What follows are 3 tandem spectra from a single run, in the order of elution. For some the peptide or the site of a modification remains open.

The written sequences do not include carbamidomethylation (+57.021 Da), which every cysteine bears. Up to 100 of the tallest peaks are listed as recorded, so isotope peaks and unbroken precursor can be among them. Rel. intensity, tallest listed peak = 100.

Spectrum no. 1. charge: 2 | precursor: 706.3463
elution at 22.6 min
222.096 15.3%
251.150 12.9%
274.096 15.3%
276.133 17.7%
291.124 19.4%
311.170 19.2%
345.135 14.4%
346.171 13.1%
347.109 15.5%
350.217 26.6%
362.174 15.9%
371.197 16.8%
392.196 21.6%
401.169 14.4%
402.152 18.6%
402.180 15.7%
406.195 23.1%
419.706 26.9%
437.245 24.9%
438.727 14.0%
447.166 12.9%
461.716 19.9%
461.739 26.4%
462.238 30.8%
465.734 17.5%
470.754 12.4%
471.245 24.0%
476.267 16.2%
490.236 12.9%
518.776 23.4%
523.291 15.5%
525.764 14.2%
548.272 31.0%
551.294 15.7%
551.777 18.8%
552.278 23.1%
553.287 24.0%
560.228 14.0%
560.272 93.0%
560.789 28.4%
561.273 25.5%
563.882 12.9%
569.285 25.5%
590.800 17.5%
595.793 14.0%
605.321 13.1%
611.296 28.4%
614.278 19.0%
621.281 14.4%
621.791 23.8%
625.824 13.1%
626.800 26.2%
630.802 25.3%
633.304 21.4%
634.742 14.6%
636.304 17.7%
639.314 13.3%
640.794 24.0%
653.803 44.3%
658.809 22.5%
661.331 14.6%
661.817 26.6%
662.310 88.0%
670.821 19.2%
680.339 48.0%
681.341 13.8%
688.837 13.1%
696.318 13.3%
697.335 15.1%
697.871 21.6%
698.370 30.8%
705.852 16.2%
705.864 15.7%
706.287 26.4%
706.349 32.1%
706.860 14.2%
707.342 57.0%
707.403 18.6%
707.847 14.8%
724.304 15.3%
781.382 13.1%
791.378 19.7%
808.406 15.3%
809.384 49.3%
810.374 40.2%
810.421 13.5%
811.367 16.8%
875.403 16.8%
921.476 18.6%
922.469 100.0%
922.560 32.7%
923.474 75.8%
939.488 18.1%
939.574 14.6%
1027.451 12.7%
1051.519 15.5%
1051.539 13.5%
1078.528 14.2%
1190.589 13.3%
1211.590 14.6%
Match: IHVSDQELQSANA (99%)
Peak identities: b8 at 922.469, b10-H2O 2+ at 560.272, b8 iso1 at 923.474, b7 at 809.384, b6 at 680.339, precursor 2+ at 706.349, b8 2+ iso1 at 462.238, b3 at 350.217, b12 2+ at 661.817, b8 2+ at 461.739, b10 2+ at 569.285, b4 at 437.245, y12-H2O 2+ at 640.794, b5 at 552.278, b7-H2O at 791.378, y4 at 362.174, precursor-H2O 2+ at 697.335, y4-NH3 at 345.135, b9 2+ at 525.764, b11-H2O 2+ at 595.793, b6 iso1 at 681.341, b11-H2O at 1190.589, a7 at 781.382, b2 at 251.150

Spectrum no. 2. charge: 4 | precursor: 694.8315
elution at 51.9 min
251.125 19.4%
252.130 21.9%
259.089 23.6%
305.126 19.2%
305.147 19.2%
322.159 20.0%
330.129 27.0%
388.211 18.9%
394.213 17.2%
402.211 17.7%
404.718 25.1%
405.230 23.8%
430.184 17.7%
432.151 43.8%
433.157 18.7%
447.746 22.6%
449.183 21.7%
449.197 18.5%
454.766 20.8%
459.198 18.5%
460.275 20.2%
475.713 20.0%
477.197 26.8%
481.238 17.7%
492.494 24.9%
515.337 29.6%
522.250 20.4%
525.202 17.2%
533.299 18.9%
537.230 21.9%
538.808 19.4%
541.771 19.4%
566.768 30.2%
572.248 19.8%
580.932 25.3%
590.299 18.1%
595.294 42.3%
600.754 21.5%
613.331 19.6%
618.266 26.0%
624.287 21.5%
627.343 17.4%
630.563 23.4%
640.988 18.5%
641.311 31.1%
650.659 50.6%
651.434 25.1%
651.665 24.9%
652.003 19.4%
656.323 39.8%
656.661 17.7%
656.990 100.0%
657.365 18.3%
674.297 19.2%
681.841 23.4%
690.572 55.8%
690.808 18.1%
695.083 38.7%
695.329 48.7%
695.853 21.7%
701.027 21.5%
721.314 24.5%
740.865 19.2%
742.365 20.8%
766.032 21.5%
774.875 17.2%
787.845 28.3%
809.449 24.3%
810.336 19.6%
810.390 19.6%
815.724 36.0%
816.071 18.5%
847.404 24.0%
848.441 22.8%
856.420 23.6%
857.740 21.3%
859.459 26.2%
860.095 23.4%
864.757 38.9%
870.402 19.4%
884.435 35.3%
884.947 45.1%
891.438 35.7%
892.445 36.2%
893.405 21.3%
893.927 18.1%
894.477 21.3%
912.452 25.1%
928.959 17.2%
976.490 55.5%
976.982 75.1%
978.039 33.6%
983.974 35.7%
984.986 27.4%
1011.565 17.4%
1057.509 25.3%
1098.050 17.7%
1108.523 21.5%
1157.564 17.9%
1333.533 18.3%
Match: no peptide assigned

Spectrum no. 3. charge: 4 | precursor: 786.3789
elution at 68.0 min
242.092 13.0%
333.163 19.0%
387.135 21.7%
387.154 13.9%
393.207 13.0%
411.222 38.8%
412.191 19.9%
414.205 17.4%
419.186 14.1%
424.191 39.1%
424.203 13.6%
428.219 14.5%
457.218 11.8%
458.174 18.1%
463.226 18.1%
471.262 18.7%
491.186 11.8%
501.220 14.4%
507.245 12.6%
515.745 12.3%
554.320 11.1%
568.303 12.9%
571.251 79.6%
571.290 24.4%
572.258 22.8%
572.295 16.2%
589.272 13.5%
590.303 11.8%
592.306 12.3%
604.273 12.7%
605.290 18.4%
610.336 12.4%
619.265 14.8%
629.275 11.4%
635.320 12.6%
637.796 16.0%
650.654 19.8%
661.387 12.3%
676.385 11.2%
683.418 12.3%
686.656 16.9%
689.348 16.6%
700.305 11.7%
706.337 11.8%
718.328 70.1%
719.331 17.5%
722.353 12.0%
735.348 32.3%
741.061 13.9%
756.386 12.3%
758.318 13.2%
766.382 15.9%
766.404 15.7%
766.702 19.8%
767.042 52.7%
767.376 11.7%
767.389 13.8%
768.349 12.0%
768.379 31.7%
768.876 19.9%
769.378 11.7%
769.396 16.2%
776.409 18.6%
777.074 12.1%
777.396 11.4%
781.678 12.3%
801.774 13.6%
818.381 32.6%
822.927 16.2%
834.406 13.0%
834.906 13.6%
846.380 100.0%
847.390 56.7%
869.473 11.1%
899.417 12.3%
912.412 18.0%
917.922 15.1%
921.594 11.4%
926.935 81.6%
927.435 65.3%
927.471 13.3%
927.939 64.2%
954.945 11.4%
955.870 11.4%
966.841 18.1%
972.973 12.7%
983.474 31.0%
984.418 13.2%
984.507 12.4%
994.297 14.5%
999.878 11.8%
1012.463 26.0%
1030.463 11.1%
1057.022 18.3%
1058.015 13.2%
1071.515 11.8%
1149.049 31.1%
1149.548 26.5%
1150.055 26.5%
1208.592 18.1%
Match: CPEAIFQPSFLGIESSGIHETTFNSIMK at M+2 (70%); alternatively CPEAIFQPSFLGIESSGIHETTFN(deam)SIMK at M+1 (15%); alternatively other (15%)
The 1 Da shift has two readings: isotope or deamidation.
Peak identities, taking the likeliest candidate: b7 at 846.380, b5 at 571.251, b6 at 718.328, b7 iso1 at 847.390, internal PEAI at 411.222, b9-H2O at 1012.463, b5 iso1 at 572.258, b3 at 387.135, b4 at 458.174, b6 iso1 at 719.331, y12 2+ at 689.348, y5 at 592.306, y6-NH3 at 722.353, b6-H2O at 700.305, b9 at 1030.463

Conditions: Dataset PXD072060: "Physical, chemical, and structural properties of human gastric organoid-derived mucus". Organisms in this study: Homo sapiens and Sus scrofa domesticus. Protease for the digest: trypsin. These spectra were measured on Bruker Daltonics timsTOF series.